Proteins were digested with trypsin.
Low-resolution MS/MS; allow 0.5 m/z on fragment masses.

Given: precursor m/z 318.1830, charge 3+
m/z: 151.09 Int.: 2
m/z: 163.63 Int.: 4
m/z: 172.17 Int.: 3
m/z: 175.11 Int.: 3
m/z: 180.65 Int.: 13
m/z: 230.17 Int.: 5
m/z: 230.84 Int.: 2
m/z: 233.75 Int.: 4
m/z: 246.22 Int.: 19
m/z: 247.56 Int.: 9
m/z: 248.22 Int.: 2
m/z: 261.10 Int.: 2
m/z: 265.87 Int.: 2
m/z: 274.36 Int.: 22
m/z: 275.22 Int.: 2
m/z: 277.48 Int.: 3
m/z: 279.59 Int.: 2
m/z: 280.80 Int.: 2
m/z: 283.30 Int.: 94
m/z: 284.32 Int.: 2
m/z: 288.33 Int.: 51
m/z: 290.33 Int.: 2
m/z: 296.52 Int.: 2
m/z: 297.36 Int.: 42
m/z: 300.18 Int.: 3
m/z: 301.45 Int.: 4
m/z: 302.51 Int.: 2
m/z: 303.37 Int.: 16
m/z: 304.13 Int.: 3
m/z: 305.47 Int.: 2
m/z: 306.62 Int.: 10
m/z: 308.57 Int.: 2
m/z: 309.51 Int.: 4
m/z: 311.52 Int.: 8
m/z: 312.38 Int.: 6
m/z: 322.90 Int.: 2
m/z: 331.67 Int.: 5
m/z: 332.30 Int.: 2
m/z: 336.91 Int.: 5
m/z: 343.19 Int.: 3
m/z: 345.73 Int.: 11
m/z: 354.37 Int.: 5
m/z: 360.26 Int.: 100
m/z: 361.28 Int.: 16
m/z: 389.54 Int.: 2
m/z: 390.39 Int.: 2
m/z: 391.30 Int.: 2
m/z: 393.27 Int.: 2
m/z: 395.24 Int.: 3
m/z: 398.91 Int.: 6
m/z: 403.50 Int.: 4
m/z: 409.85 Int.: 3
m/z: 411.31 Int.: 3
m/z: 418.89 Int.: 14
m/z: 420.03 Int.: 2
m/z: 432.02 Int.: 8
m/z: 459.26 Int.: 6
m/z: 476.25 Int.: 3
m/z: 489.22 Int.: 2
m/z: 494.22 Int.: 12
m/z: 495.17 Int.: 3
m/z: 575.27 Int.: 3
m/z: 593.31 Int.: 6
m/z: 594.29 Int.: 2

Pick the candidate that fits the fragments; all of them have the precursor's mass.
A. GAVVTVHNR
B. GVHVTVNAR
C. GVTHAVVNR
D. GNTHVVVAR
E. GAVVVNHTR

Option: B; peptide: GVHVTVNAR. How many b and y ions does each candidate match? 3 for A, 15 for B, 8 for C, 7 for D and 2 for E.

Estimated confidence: 99%
Marked peaks: 175.11 is y(1)+ | 246.22 is y(2)+ | 360.26 is y(3)+ | 180.65 is y(3)++ | 459.26 is y(4)+ | 230.17 is y(4)++ | 393.27 is b(4)+ | 494.22 is b(5)+ | 247.56 is b(5)++ | 593.31 is b(6)+ | 297.36 is b(6)++ | 343.19 is y(3)-NH3+ | 288.33 is b(6)-H2O++ | 361.28 is y(3)+ M+1 | 495.17 is b(5)+ M+1 | 594.29 is b(6)+ M+1